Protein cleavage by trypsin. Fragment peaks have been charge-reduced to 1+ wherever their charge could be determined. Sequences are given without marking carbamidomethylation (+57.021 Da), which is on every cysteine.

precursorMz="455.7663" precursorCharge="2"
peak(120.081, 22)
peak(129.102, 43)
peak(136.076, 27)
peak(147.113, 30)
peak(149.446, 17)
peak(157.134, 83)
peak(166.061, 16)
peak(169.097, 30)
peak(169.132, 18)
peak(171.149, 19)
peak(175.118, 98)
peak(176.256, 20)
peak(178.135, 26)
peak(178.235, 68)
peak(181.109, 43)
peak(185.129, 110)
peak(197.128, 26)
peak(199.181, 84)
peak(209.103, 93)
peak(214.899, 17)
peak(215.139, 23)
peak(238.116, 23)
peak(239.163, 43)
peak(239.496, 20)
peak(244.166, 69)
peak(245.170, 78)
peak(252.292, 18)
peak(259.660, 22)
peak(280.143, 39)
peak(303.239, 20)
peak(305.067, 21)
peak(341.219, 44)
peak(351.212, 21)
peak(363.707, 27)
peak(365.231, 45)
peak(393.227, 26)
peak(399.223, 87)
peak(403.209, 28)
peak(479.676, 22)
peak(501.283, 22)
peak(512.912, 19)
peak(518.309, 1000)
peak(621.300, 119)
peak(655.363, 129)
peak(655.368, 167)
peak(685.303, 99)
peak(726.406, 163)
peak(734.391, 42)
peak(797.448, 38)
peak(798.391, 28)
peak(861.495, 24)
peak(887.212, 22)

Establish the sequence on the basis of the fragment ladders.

The neutral mass of the precursor (m/z 455.7663, 2+) is 909.518 Da.

The y series goes from the C-terminus, and its starting value is water plus a proton (19.018):
y1 175.118: +156.100 = R
y(n) 518.309: +343.191 = a gap, not read here
y(n) 655.368: +137.059 = H
y(n) 726.406: +71.038 = A
y(n) 797.448: +71.042 = A
Mass difference, last y ion to MH+: 113.08 = L/I

Stepping through the b ions from the N-terminus, beginning from a proton (1.007):
b2 185.129: +184.122 = a gap, perhaps A + L/I
b4 393.227: +208.098 = a gap, perhaps A + H

These singly charged ions give only part of the sequence: LAAH(343.191 Da)R. I and L are not distinguished.

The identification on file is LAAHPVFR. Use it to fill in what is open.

343.191: PVF, 343.190 by calculation
Its calculated mass is 909.518 Da, and the precursor gives 909.518.

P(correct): 0.95
Peak identities:
120.081 → Imm-F
157.134 → a(2)
169.132 → internal PV-28
175.118 → y(1)
181.109 → internal AH-28
185.129 → b(2)
197.128 → internal PV
209.103 → internal AH
259.660 → y(4)^2
280.143 → internal AAH
363.707 → y(6)^2
365.231 → a(4)
393.227 → b(4)
399.223 → y(7)^2
501.283 → y(4)-17
518.309 → y(4)
655.368 → y(5)
726.406 → y(6)
797.448 → y(7)